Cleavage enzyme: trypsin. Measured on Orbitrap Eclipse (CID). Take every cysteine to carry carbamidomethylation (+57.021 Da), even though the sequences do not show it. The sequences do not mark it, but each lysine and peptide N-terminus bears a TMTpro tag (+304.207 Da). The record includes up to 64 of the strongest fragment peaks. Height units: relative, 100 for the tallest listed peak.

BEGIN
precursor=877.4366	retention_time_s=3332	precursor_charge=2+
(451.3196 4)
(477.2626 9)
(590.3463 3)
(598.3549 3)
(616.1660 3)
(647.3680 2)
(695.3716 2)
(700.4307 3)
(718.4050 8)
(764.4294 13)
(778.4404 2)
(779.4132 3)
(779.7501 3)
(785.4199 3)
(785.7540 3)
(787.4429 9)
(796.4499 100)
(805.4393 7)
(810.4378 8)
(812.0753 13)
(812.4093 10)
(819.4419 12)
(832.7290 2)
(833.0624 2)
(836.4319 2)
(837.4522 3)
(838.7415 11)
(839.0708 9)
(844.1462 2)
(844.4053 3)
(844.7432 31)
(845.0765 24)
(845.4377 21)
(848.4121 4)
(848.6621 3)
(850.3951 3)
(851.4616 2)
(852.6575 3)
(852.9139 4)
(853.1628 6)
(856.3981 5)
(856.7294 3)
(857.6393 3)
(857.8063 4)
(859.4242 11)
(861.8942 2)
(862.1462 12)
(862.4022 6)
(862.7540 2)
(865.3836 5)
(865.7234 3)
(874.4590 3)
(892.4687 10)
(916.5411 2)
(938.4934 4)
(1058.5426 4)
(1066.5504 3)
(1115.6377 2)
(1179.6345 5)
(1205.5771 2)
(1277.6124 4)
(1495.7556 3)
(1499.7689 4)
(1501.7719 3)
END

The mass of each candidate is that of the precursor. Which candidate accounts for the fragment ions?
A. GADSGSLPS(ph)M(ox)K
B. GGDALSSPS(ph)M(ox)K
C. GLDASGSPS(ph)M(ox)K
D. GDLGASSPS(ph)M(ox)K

Final answer: D, GDLGASSPS(ph)M(ox)K. b and y ions matched in the spectrum: 4 for A, 6 for B, 6 for C and 10 for D.

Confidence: near certain, 99%
Fragment annotation: {"451.3196": "y1", "477.2626": "b2", "590.3463": "b3", "598.3549": "y2", "647.3680": "b4", "718.4050": "b5", "764.4294": "y4-H3PO4", "805.4393": "b6", "845.4377": "parent-CH4SO²⁺", "851.4616": "y5-H3PO4", "862.4022": "y4", "874.4590": "b7-H2O", "892.4687": "b7", "938.4934": "y6-H3PO4", "1058.5426": "b9-H3PO4", "1066.5504": "y8-H3PO4", "1179.6345": "y9-H3PO4", "1205.5771": "b10-H3PO4", "1277.6124": "y9"}